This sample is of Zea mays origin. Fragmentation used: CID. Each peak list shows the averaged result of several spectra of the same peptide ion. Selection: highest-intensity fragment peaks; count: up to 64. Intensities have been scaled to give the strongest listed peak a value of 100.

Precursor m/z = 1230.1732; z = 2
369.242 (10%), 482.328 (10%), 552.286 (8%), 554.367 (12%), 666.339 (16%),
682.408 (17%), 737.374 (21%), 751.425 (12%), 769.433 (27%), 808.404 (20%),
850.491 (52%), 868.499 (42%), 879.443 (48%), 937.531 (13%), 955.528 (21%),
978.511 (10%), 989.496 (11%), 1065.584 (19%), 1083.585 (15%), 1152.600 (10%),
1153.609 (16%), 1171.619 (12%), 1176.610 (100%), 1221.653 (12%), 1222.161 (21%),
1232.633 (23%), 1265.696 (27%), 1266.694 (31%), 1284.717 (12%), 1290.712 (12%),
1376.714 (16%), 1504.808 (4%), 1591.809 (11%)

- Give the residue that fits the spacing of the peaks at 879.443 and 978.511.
  The residue mass of valine (V) is 99.068, which matches the gap of 99.068.

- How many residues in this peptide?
  Number of residues: 24.

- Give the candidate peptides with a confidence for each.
  LALALAESVSQSIPTVAAANELYK (prob. 99%)

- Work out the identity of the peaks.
  369.242 (b4) | 482.328 (b5) | 552.286 (y4) | 666.339 (y5) | 682.408 (b7) | 737.374 (y6) | 751.425 (b8-H2O) | 769.433 (b8) | 808.404 (y7) | 850.491 (b9-H2O) | 868.499 (b9) | 879.443 (y8) | 937.531 (b10-H2O) | 955.528 (b10) | 978.511 (y9) | 989.496 (y19++) | 1065.584 (b11-H2O) | 1083.585 (b11) | 1152.600 (b12-H2O) | 1153.609 (b12-NH3) | 1176.610 (y11) | 1221.653 (precursor-NH3++) | 1222.161 (precursor-NH3++ iso1) | 1265.696 (b13-H2O) | 1266.694 (b13-NH3) | 1376.714 (y13) | 1591.809 (y15)

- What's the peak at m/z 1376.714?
  m/z 1376.714 is assigned as y13, that is, the last 13 residues (SIPTVAAANELYK), charge 1+.

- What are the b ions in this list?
  b4, b5, b7, b8, b9, b10 and b11.

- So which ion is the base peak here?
  m/z 1176.610 represents y11, namely the last 11 residues (PTVAAANELYK), charge 1+.

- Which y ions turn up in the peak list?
  y4, y5, y6, y7, y8, y9, y11, y13, y15 and y19.